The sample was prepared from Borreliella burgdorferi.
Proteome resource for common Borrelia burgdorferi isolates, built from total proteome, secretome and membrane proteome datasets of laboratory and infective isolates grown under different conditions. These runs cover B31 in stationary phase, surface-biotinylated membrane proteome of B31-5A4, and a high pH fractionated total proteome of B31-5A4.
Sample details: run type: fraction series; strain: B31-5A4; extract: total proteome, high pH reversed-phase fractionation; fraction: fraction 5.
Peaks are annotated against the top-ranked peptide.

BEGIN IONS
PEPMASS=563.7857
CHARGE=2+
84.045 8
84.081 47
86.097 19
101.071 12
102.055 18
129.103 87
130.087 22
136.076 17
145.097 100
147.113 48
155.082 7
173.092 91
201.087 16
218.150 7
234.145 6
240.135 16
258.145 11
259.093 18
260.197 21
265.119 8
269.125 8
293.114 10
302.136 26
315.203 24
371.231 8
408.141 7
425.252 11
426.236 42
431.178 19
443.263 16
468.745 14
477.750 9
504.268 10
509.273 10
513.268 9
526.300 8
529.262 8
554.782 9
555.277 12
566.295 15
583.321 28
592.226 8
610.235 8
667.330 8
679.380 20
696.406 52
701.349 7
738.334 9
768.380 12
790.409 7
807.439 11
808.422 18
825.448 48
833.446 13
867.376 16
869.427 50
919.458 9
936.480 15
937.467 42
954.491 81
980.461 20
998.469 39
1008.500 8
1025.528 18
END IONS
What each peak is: 147.113 = y1; 260.197 = y2; 869.427 = y7; 998.469 = y8; 258.145 = b2; 371.231 = b3; 867.376 = b7; 980.461 = b8; 129.103 = y1-H2O; 130.087 = y1-NH3; 738.334 = y6-H2O; 240.135 = b2-H2O; 554.782 = prec-H2O++; 555.277 = prec-NH3++; 84.045 = imm(E-H2O); 84.081 = imm(K-NH3); 86.097 = imm(L/I); 102.055 = imm(E)
First choice: KELHEN(+0.98)N(+0.98)IK
Conf.: 90%
Monoisotopic mass: 1125.5666 Da
Explained intensity: 33%
Bond coverage: 5 of 8
Measured neutral mass: 1125.557 Da
Residues whose order the peaks leave open: H4-N7